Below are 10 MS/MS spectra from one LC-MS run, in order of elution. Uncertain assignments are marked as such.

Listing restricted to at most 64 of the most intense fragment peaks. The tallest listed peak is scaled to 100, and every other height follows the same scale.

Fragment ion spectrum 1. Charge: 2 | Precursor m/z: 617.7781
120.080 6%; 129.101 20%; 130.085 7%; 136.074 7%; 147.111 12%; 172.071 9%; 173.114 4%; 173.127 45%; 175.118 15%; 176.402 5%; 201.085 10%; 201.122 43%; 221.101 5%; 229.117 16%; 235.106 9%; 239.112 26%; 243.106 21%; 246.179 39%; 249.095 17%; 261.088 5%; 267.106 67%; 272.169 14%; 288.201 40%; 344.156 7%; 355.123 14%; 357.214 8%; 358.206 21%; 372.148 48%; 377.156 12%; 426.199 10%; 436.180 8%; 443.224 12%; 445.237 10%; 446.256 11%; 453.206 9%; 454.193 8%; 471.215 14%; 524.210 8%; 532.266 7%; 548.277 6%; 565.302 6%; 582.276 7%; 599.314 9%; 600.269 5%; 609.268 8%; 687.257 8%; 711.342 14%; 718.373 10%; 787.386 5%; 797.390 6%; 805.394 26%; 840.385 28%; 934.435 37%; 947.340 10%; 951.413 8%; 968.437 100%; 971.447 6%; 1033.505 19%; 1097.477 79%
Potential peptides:
* HEQEYME[Methyl]VR	50%
* HEQEYMEVR[Methyl]	20%
Matched peaks (best match): y1 175.118; y4 548.277; y5 711.342; y6 840.385; y7 968.437; y8 1097.477; b2 267.106; b4 524.210; b5 687.257; y7-NH3 951.413; b2-H2O 249.095; b3-H2O 377.156; a2 239.112; prec-NH3^2+ 609.268; immonium Y 136.074

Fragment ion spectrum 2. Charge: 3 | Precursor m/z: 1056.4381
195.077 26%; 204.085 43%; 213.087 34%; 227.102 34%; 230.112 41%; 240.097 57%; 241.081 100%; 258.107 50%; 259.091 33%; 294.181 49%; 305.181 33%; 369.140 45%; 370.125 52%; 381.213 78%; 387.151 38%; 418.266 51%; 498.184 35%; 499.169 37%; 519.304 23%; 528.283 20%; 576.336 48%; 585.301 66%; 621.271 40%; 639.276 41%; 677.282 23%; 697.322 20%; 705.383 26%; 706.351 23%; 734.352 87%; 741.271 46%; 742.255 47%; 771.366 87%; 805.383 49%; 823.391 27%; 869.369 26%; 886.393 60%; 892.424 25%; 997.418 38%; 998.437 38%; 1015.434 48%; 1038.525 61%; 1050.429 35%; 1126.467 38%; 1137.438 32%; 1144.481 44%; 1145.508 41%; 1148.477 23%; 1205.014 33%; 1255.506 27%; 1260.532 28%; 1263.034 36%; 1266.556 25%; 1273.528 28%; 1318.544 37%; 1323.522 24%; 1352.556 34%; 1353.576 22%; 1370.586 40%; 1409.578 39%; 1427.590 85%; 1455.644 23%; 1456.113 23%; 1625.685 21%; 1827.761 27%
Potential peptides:
* QEEEQDLD[Dehydrated]GEKGPSSEGPEEEDGEGFSFK	75%
* QEEEQDLDGE[Dehydrated]KGPSSEGPEEEDGEGFSFK	10%
Source protein: Matrix-remodeling-associated protein 7 (MXRA7, P84157) | Taxon: Homo sapiens
Matched peaks (best match): y2 294.181; y3 381.213; y4 528.283; y5 585.301; y7 771.366; y8 886.393; y9 1015.434; y10 1144.481; y11 1273.528; y12 1370.586; y13 1427.590; y17 1827.761; y22^2+ 1148.477; y23^2+ 1205.014; b2 258.107; b3 387.151; y6-NH3 697.322; y8-NH3 869.369; y9-H2O 997.418; y10-H2O 1126.467; y11-H2O 1255.506; y12-H2O 1352.556; y12-NH3^2+ 677.282; y13-H2O 1409.578; y19-NH3^2+ 998.437; b2-H2O 240.097; b2-NH3 241.081; b3-H2O 369.140; b3-NH3 370.125; b4-H2O 498.184; b4-NH3 499.169; b6-H2O 741.271; b6-NH3 742.255; b10-H2O 1137.438; b12-NH3 1323.522; a2 230.112; prec-H2O^3+ 1050.429; int(PE) 227.102; int(EE) 259.091

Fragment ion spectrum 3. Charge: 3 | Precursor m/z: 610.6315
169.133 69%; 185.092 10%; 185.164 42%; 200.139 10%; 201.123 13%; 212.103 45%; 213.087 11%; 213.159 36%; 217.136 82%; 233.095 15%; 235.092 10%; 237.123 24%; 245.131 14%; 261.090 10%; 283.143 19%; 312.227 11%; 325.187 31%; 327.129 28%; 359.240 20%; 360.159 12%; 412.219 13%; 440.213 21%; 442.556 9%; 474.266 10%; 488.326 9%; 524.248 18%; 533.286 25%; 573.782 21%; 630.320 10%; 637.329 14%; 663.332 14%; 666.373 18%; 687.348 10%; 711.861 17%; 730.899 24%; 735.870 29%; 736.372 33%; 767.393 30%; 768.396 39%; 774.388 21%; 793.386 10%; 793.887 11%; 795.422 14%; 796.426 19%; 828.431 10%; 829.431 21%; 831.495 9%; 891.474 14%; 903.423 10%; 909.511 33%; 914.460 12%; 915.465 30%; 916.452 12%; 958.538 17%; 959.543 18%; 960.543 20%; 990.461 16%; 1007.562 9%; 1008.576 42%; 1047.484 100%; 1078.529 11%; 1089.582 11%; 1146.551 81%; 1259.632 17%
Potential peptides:
* IMDPNIVGSEHYDVAR[Methyl]	80%
* IMDPNIVGSEHYD[Methyl]VAR	5%
Source protein: ATP synthase F(1) complex subunit beta, mitochondrial (ATP5F1B, P06576) | Taxon: Homo sapiens
Matched peaks (best match): y3 359.240; y4 474.266; y5 637.329; y6 774.388; y7 903.423; y8 990.461; y9 1047.484; y9^2+ 524.248; y10 1146.551; y10^2+ 573.782; y11 1259.632; y11^2+ 630.320; y12^2+ 687.348; y13^2+ 735.870; y14^2+ 793.386; b2 245.131; b3 360.159; a2 217.136; int(PNI) 325.187; int(DPN) 327.129; int(DPNI) 440.213; y13^2+ isotope 736.372; y14^2+ isotope 793.887

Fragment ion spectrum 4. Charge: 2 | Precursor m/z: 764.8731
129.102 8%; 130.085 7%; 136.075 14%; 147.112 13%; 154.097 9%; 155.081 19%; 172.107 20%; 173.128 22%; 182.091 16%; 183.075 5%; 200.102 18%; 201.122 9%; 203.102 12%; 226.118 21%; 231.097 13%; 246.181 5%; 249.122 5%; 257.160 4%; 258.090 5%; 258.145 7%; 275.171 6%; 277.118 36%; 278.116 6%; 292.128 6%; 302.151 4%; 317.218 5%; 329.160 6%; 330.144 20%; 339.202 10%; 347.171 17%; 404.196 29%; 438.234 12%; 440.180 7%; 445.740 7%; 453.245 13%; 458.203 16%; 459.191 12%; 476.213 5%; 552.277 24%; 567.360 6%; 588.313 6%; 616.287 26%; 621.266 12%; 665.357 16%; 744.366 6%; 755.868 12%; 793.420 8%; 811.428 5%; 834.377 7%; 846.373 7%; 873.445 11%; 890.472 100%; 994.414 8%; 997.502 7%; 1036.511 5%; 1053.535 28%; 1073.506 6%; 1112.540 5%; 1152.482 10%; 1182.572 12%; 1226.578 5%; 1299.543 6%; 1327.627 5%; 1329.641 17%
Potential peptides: unknown

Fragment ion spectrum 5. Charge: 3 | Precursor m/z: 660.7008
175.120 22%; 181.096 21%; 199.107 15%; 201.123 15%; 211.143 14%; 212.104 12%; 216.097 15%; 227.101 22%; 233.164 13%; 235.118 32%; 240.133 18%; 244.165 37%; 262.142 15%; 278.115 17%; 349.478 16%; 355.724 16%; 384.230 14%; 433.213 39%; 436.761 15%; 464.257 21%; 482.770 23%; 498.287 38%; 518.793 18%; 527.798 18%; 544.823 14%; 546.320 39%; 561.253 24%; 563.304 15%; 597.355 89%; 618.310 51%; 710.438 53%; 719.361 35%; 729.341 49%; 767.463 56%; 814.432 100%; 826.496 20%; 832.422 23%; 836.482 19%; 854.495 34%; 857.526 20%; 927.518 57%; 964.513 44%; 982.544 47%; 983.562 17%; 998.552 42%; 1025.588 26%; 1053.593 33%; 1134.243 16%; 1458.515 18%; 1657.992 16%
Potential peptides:
* RPLMVLGSQALLT[Dehydrated]PTSADK	35%
Matched peaks: y2 262.142; y6 618.310; y8 814.432; y9 927.518; y9^2+ 464.257; y10 998.552; b4 498.287; b5 597.355; b6 710.438; b6^2+ 355.724; b7 767.463; b7^2+ 384.230; b8 854.495; b9 982.544; b10 1053.593; b3-H2O^2+ 175.120; b8-H2O 836.482; b9-H2O^2+ 482.770; b10-NH3^2+ 518.793; a8 826.496; a10 1025.588; int(T[Dehydrated]P) 181.096; int(PT) 199.107; int(PL) 211.143; int(SQ) 216.097

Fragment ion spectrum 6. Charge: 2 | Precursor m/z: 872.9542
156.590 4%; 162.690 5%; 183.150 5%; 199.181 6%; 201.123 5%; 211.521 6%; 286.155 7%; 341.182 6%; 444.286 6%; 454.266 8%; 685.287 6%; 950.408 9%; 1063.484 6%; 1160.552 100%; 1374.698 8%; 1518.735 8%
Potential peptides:
* LLGSTIPLC[Carbamidomethyl]SAQWE[Methyl]R	25%
* LLGSTIPLC[Carbamidomethyl]SAQWER[Methyl]	10%
Matched peaks (best match): y7 950.408; y8 1063.484; y9 1160.552; y11 1374.698; y13 1518.735; b5-H2O 454.266; a2 199.181

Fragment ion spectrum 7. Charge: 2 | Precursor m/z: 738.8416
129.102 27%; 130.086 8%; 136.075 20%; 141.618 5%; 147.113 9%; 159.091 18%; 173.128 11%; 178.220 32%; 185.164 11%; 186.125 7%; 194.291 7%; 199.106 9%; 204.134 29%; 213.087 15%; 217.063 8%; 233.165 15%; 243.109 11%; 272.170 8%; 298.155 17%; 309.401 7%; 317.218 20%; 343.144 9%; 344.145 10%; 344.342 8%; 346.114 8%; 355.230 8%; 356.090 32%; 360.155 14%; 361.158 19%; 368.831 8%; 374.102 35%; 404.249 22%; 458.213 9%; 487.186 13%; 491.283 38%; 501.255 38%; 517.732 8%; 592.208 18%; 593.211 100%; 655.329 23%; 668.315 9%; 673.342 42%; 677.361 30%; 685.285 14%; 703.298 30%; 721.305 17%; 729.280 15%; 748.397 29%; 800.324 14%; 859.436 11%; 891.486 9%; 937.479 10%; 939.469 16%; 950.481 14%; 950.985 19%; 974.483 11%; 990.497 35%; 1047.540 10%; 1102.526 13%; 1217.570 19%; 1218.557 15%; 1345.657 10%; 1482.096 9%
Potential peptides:
* C[Pyro-carbamidomethyl]TELNQAWSSLGK	70%
Matched peaks: y1 147.113; y2 204.134; y3 317.218; y4 404.249; y5 491.283; y6 677.361; y7 748.397; y9 990.497; b3 374.102; b4 487.186; b7 800.324; y1-H2O 129.102; y1-NH3 130.086; y2-H2O 186.125; y8-NH3 859.436; b3-H2O 356.090; a2 217.063; immonium W 159.091

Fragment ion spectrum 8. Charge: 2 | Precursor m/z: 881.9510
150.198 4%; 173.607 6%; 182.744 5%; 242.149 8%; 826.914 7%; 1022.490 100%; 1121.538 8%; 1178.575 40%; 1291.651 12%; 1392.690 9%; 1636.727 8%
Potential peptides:
* AAVETLGVPC[Carbamidomethyl]FLGGMAR[Methyl]	35%
Matched peaks: y9 1022.490; y10 1121.538; y11 1178.575; y12 1291.651; y13 1392.690; b3 242.149

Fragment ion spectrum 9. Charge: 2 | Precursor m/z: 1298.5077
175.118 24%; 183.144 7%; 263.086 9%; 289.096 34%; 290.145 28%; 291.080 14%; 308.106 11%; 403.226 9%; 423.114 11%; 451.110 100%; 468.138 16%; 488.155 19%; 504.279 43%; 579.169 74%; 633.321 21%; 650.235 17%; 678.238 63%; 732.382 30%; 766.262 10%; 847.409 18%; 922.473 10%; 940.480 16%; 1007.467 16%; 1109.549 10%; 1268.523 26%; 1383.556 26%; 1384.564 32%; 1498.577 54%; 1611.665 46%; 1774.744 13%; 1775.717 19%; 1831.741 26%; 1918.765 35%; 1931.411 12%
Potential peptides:
* C[Pyro-carbamidomethyl]FC[Carbamidomethyl]QVSGYLDDC[Carbamidomethyl]TC[Carbamidomethyl]DVETIDR	75%
Matched peaks: y1 175.118; y2 290.145; y3 403.226; y4 504.279; y5 633.321; y6 732.382; y7 847.409; y10 1268.523; y11 1383.556; y12 1498.577; y13 1611.665; y14 1774.744; y15 1831.741; y16 1918.765; b2 291.080; b3 451.110; b4 579.169; b5 678.238; a2 263.086; a3 423.114; int(C[Carbamidomethyl]Q) 289.096; int(FC[Carbamidomethyl]) 308.106; y11 isotope 1384.564

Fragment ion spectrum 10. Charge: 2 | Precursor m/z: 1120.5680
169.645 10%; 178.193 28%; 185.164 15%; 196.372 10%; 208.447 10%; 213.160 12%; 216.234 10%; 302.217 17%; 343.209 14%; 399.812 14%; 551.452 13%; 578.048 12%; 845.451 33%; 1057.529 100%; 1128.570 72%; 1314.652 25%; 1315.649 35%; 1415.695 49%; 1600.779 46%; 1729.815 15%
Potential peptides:
* LVEGLQGQTWAPDWVEELR[Methyl]	25%
* LVEGLQGQTWAPDWVE[Methyl]ELR	5%
* LVEGLQGQTWAPDWVEE[Methyl]LR	5%
Matched peaks (best match): y2 302.217; y6 845.451; y8 1057.529; y9 1128.570; y10 1314.652; y11 1415.695; y13 1600.779; b2 213.160; a2 185.164; y10 isotope 1315.649

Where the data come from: Sample origin: Homo sapiens. Experimental condition: material: retinal pigment epithelium, organelle-enriched fraction; clinical group: no AMD (Minnesota Grading System stage 1). Protease: trypsin. Tandem mass spectra were obtained on Orbitrap Fusion Lumos.